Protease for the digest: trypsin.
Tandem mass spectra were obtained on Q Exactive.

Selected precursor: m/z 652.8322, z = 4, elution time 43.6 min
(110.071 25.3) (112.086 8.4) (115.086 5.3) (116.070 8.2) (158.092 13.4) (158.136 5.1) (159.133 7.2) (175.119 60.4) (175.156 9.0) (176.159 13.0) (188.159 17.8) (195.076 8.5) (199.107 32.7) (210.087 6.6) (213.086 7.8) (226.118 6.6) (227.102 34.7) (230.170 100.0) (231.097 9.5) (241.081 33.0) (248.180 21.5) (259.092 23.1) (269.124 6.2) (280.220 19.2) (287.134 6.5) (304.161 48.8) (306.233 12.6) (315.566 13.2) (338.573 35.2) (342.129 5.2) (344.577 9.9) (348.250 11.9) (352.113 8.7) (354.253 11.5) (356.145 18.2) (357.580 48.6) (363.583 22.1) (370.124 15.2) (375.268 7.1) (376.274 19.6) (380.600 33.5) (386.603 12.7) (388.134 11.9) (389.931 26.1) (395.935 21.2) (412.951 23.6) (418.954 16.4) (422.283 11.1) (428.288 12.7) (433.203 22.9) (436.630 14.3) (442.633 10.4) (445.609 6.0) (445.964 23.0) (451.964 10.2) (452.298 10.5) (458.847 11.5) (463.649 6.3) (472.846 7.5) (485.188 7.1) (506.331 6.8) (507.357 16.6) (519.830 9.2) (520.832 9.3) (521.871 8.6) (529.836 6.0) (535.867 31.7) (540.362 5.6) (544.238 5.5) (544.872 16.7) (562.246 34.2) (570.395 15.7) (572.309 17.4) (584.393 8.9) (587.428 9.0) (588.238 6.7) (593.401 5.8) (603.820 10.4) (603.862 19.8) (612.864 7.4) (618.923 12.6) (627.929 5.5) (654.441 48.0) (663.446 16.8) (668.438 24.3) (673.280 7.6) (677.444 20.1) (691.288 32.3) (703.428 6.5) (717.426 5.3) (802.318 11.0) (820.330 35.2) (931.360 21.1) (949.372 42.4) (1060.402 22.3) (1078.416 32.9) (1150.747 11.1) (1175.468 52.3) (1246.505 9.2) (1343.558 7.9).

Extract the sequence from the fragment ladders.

A precursor at m/z 652.8322 with charge 4+ means a neutral mass of 2607.300 Da.

y series, reading in from the C-terminus, initial value water plus a proton (19.018):
y1 175.119: +156.101 = R
y2 304.161: +129.042 = E
y3 433.203: +129.042 = E
y4 562.246: +129.043 = E
y5 691.288: +129.042 = E
y6 820.330: +129.042 = E
y7 949.372: +129.042 = E
y8 1078.416: +129.044 = E
y9 1175.468: +97.052 = P
y10 1246.505: +71.037 = A
y11 1343.558: +97.053 = P
The gap from the last y ion to the whole peptide (MH+) is 1264.75, which corresponds to an unread stretch

These steps get as far as {1264.75}PAPEEEEEEER, leaving the gaps open.

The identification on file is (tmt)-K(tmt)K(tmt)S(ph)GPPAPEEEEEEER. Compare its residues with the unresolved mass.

(tmt)-K(tmt)K(tmt)S(ph)GP weighs 1264.751, for the gap of 1264.75.
Total: 2607.304 Da calculated, 2607.300 Da from the precursor.

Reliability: 0.99
Peaks accounted for: immonium R-NH3 at 112.086 | y1-NH3 at 158.092 | y1 at 175.119 | cleaved tag at 230.170 | y2-NH3 at 287.134 | y2 at 304.161 | b2^3 at 315.566 | int. PEE at 356.145 | int. EEE-H2O at 370.124 | int. EEE at 388.134 | y3 at 433.203 | b2^2 at 472.846 | int. PEEE at 485.188 | b3-H3PO4^2 at 507.357 | b4-H3PO4^2 at 535.867 | y4-H2O at 544.238 | y4 at 562.246 | b5-H3PO4^2 at 584.393 | b1 at 587.428 | y9^2 at 588.238 | b7-H3PO4^2 at 668.438 | y5-H2O at 673.280 | y5 at 691.288 | b7^2 at 717.426 | y6-H2O at 802.318 | y6 at 820.330 | y7-H2O at 931.360 | y7 at 949.372 | y8-H2O at 1060.402 | y8 at 1078.416 | y9 at 1175.468 | y10 at 1246.505 | y11 at 1343.558